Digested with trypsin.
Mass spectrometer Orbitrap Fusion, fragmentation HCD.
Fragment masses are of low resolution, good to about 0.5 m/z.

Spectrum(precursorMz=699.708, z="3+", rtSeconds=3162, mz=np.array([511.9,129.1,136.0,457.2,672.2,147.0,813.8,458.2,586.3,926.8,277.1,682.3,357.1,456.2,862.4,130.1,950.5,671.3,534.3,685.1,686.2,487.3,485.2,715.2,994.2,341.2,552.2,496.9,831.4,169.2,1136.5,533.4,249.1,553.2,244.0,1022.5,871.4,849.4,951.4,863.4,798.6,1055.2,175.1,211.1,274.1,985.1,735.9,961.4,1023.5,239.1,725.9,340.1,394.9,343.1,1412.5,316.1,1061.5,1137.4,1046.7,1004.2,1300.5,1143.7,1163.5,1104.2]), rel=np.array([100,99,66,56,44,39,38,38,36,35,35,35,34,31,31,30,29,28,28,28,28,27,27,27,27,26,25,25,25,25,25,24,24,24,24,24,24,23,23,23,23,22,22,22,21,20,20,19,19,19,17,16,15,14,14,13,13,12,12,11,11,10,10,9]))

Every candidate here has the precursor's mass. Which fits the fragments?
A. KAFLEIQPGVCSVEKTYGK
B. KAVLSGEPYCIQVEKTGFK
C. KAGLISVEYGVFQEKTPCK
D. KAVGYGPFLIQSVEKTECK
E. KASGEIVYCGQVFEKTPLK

E, sequence KASGEIVYCGQVFEKTPLK. b and y ions matched in the spectrum: 4 for A, 5 for B, 7 for C, 4 for D and 14 for E.

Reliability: 99%
Identified fragments: {"y1": 147.0, "y3": 357.1, "y4": 458.2, "y5": 586.3, "y6": 715.2, "y7": 862.4, "y8": 961.4, "y12": 1412.5, "y18++": 985.1, "b7++": 343.1, "b11": 1136.5, "b16++": 871.4, "y1-H2O": 129.1, "b5-NH3": 456.2, "a4": 316.1, "Y immonium": 136.0, "b11 13C": 1137.4}